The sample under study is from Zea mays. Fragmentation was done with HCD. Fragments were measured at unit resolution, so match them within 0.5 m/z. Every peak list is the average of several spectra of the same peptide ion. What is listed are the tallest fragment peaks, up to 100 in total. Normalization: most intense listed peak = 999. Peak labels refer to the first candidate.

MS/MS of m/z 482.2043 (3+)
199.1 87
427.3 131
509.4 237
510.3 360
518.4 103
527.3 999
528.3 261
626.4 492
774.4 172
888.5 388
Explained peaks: 427.3 y10-18^3+; 509.4 y4-18; 510.3 y8^2+; 527.3 y4; 528.3 y4 isotope; 626.4 y5; 888.5 y7
Candidate: M(ox)DYMDFVQSHR [toss-up, 50%] / MDYM(ox)DFVQSHR [toss-up, 40%]
The fragments leave the site open.